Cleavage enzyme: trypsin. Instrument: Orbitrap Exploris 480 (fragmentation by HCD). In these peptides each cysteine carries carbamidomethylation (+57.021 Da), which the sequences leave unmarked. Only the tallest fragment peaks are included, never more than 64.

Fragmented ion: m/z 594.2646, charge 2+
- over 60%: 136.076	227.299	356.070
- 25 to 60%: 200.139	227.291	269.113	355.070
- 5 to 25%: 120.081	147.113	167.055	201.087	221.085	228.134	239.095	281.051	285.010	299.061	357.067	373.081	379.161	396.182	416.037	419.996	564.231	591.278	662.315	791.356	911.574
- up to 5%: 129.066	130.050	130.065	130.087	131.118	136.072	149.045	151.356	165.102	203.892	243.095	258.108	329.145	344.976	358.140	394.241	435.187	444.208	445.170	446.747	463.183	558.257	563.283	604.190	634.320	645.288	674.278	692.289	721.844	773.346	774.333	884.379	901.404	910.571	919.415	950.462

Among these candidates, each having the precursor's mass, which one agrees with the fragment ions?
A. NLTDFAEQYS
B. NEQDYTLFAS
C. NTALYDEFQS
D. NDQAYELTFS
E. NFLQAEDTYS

Answer: A, NLTDFAEQYS. In terms of matched b and y ions, the counts are 7 for A, 0 for B, 2 for C, 1 for D and 2 for E.

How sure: 99%
Peak annotations: immonium F (120.081), immonium Y (136.076), a2 (200.139), b2 (228.134), y2 (269.113), internal-AEQ (329.145), y3-H2O (379.161), internal-TDFA (435.187), b4 (444.208), internal-DFAE (463.183), a5 (563.283), b5 (591.278), a6 (634.320), b6-NH3 (645.288), b6 (662.315), b7-H2O (773.346), b7-NH3 (774.333), b7 (791.356), b8-H2O (901.404), b8 (919.415)